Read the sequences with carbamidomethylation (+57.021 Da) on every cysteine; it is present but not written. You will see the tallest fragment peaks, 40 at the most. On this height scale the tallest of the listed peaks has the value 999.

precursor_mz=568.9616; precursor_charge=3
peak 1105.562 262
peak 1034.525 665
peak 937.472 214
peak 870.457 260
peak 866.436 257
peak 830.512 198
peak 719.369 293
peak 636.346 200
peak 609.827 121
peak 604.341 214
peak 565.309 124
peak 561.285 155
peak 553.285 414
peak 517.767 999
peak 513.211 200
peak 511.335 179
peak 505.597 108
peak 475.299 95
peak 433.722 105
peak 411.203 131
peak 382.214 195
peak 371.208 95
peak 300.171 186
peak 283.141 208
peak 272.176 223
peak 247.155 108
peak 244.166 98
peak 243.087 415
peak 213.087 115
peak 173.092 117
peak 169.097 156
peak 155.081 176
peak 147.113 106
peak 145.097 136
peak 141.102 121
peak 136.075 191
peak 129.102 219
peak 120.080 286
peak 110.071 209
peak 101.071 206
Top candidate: ATQWLAPAFDEATRK
Assignment confidence: near certain
Alternatives: none found
Elemental formula: C77H117N21O23 | Calculated mass: 1703.8631 Da | Intensity explained: 67% | Stretches of unproven order: A1-T2, Q3-W4, A12-R14
Peak assignments:
* 147.113 = y1 +K
* 475.299 = y4 +ATR
* 604.341 = y5 +E
* 719.369 = y6 +D
* 866.436 = y7 +F
* 433.722 = y7++
* 937.472 = y8 +A
* 1034.525 = y9 +P
* 517.767 = y9++
* 1105.562 = y10 +A
* 553.285 = y10++
* 609.827 = y11++ +L
* 173.092 = b2 +AT
* 129.102 = y1-H2O
* 155.081 = b2-H2O
* 283.141 = b3-H2O
* 145.097 = a2
* 141.102 = internal-AP-CO
* 169.097 = internal-AP
* 272.176 = internal-WL-CO
* 300.171 = internal-WL
* 371.208 = internal-WLA
* 101.071 = Q immonium
* 120.080 = F immonium
Another precursor seems to contribute: RAGLLHDIGKVPDEETELPHALYGGR (5+), giving b5 511.335, y5 565.309, y6 636.346, y8 870.457

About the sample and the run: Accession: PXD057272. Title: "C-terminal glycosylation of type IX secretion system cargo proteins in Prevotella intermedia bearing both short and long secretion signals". Organism(s): Prevotella intermedia ATCC 25611 = DSM 20706. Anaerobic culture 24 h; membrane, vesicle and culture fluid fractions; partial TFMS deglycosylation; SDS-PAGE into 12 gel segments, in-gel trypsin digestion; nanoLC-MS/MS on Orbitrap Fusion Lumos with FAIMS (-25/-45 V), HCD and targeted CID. Conditions of this sample: strain: ATCC 25611; medium: brain-heart infusion and tryptic soy broth with hemin, vitamin K and cysteine; time: 24 h growth. Protease: trypsin. The instrument in this experiment was Orbitrap Fusion Lumos.